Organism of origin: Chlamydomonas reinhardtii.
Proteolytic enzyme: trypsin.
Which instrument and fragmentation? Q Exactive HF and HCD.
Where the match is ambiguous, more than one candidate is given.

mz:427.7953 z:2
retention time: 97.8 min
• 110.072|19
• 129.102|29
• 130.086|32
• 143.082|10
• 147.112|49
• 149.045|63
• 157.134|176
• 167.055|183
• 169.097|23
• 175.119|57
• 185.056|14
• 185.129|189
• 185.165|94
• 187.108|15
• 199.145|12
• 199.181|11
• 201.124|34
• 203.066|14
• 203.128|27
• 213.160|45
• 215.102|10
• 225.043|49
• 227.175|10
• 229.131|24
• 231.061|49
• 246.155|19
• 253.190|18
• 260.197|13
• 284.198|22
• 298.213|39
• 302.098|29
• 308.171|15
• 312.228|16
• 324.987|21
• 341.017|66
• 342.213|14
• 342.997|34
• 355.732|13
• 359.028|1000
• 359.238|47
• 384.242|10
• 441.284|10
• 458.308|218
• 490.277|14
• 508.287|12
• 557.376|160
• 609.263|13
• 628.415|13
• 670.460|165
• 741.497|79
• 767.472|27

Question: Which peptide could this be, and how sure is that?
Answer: LALVVLAR, 0.99

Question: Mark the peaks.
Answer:
m/z 157.134: a2
m/z 175.119: y1
m/z 185.129: b2
m/z 229.131: y2-NH3
m/z 246.155: y2
m/z 284.198: internal ALV
m/z 298.213: b3
m/z 312.228: internal LVV
m/z 342.213: y3-NH3
m/z 359.238: y3
m/z 441.284: y4-NH3
m/z 458.308: y4
m/z 557.376: y5
m/z 670.460: y6
m/z 741.497: y7

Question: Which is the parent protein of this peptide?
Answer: Calcium-dependent protein kinase (CHLRE_13g571700v5, A8HSJ3), residues 355 to 362.